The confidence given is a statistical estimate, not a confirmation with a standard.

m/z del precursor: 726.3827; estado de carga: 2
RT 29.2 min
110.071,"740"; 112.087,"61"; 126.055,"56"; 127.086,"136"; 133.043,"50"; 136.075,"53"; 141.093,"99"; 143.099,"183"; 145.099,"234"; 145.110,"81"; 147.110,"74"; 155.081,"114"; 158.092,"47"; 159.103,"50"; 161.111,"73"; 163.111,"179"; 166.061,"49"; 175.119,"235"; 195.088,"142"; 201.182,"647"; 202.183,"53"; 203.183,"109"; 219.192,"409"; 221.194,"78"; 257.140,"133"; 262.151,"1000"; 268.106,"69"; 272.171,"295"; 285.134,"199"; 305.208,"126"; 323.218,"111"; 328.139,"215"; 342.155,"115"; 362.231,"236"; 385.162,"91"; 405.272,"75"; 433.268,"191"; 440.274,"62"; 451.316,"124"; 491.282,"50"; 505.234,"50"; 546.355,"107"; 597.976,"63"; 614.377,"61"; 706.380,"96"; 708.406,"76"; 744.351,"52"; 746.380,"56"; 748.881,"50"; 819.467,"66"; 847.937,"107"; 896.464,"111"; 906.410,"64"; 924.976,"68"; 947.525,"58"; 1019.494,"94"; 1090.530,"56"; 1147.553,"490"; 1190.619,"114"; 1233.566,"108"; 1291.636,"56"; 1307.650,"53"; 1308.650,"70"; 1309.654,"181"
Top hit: [iTRAQ8plex]-GALC[Carbamidomethyl]LQAGDSR - 99%
Mods: an iTRAQ 8-plex tag on the N-terminus and carbamidomethylation on C4 | Chemical formula: C52[13C]7H102N19[15N]O20S | Calculated monoisotopic mass: 1450.7505 Da | Matched intensity: 28% | Bonds covered: 8 of 10 | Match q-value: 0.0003 | Species: Penaeus vannamei | Residues the ladder does not order: A7-D9
Fragment annotation:
y2 262.15
b1 362.23
y1 175.12
b2 433.27
b9 1190.62
b3 546.36
b4 706.38
y9 1019.49
a2 405.27
b5 819.47
y8 906.41
imm. R-NH3 112.09
b6 947.53
y10 1090.53
y7 746.38
y5 505.23
imm. C(cam) 133.04
y1-NH3 158.09

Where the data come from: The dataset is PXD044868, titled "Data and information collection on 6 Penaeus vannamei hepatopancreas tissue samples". Organism: Penaeus vannamei. The sample: material: hepatopancreas; treatment: white spot syndrome virus infection; time: 12 h post infection. Proteolytic enzyme: trypsin. MS instrument: Q Exactive HF.